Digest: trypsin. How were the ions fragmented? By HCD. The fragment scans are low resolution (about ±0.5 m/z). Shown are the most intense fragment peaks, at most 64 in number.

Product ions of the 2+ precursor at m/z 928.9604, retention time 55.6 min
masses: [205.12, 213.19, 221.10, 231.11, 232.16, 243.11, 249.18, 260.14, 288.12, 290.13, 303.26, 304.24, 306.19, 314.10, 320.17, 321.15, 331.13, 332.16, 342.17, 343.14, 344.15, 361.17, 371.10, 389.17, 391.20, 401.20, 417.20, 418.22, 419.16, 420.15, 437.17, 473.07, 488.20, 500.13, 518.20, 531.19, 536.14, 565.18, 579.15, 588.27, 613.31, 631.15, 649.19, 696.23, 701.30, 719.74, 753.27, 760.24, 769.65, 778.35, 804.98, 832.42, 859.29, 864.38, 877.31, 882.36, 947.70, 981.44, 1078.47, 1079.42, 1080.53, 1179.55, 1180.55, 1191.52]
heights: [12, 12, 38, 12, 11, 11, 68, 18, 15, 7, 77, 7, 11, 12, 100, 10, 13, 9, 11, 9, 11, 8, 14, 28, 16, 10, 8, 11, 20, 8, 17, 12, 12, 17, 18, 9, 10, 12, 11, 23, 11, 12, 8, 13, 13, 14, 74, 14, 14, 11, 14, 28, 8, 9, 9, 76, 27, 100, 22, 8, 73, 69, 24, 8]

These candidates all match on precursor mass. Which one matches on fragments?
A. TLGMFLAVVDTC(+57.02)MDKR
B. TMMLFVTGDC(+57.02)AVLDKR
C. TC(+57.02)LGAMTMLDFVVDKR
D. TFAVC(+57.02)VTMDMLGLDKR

D
Per candidate, the matched b and y ions number 2 for A, 4 for B, 2 for C and 16 for D.

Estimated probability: 0.99
Interpreted peaks:
221.10	a2
231.11	b2-18
249.18	b2
303.26	y2
320.17	b3
391.20	a4
401.20	b4-18 or y3-17
418.22	y3
419.16	b4
420.15	b4 M+1
579.15	b5
588.27	y5
701.30	y6
804.98	y14^2
832.42	y7
1078.47	y9
1079.42	y9 M+1
1179.55	y10
1180.55	y10 M+1